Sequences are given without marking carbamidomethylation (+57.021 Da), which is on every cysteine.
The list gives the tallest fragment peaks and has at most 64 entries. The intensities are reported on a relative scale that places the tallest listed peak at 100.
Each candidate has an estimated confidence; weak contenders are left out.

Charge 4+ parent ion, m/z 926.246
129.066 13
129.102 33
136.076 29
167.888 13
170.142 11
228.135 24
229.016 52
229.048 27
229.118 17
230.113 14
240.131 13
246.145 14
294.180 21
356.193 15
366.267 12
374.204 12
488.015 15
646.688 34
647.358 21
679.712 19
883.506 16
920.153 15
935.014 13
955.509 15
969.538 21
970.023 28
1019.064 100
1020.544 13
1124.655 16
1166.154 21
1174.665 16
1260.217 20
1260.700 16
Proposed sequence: KEFAQIIKIGRTHTQDAVPLTLGQEFSGYVQQV
Probability: 0.60
Observed mass: 3700.955 Da
Fragment assignments: b18++ at 1019.06 | b17+++ at 646.69 | Y immonium at 136.08 | y2-H2O+ at 228.14 | b17++ at 969.54 | b21-NH3++ at 1166.15 | b18+++ at 679.71 | y2-NH3+ at 229.12 | b21++ at 1174.67 | y3-H2O+ at 356.19 | b4-NH3++ at 230.11 | y2+ at 246.15 | y3+ at 374.20

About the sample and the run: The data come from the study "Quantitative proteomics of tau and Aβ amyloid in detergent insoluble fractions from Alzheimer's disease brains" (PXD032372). Origin (species): Homo sapiens. Recorded for this sample: material: frontal cortex; clinical group: Alzheimer's disease. Protease: Lys-N. Instrument = Orbitrap Eclipse; fragmentation = HCD.